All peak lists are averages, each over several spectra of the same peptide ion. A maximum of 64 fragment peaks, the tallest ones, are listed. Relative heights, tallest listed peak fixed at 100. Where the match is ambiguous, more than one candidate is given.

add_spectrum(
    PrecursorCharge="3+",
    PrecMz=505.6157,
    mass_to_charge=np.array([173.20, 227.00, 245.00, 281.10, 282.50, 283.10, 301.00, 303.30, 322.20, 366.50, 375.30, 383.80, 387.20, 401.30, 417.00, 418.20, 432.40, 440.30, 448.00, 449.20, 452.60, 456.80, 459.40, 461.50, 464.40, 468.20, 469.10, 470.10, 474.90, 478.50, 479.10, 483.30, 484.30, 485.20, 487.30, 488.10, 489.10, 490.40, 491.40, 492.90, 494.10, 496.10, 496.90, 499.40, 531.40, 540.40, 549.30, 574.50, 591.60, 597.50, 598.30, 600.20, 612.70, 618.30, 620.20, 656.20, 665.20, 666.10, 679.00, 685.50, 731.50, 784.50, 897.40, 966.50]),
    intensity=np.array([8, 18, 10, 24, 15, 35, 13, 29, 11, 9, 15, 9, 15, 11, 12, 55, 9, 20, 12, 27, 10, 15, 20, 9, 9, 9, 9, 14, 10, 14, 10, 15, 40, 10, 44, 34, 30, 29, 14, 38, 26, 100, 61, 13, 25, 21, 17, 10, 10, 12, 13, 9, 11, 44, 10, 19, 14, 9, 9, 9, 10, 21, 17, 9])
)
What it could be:
- SVYHALLLSIDQR, probability 99%
Bond coverage: 7 of 12 | Organism: Schizosaccharomyces pombe
Interpreted peaks:
- y2, 303.30
- a3, 322.20
- y6 2+, 366.50
- y3, 418.20
- b4, 487.30
- b9 2+, 492.90
- y4, 531.40
- b5-H2O or b10-H2O 2+, 540.40
- b10 2+, 549.30
- y5, 618.30
- y11 2+, 665.20
- y6, 731.50
- b7, 784.50

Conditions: The biological material was derived from Schizosaccharomyces pombe. Fragmentation | CID. Fragment tolerance: 0.5 m/z.